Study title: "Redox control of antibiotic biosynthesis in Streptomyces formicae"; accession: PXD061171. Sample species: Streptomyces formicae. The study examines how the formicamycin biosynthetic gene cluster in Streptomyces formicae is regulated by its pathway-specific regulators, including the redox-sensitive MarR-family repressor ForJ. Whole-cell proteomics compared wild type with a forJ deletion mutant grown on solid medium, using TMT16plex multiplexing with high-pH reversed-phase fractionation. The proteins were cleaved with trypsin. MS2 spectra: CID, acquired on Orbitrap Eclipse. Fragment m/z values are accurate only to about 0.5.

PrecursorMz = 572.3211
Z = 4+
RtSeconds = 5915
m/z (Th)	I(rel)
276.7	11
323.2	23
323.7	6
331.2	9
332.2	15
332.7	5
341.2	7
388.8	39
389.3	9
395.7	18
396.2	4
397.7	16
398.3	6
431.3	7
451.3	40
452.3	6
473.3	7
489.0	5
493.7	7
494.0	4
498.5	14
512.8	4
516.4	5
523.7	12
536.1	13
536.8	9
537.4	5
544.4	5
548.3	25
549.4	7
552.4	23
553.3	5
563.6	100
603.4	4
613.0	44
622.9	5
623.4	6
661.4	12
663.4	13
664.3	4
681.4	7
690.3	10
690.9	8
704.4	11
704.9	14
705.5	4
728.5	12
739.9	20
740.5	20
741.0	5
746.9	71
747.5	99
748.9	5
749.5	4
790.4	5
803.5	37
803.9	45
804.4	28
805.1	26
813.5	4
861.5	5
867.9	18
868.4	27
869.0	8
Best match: [TMTpro]-DQLEAYFHALIETK[TMTpro], probability 99%
Molecular formula: C93[13C]14H166N20[15N]4O30; Mass error: +0.0 ppm; Share of listed intensity explained: 32%; Bonds covered: 9 of 13; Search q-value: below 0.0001; Taxon: Streptomyces formicae; Order not shown by the fragments: D1-Q2, Y6-A9
Ion assignments:
746.9 b10(2+)
451.3 y1
803.5 b11(2+)
868.4 b12(2+)
548.3 b2
552.4 y2
397.7 y4(2+)
663.4 y3-H2O
661.4 b3
276.7 y2(2+)
690.3 b9(2+)
549.4 b2 M+1
681.4 y3
452.3 y1 M+1
553.3 y2 M+1
790.4 b4
861.5 b5
748.9 y10(2+)
813.5 y11(2+)
664.3 y3-H2O M+1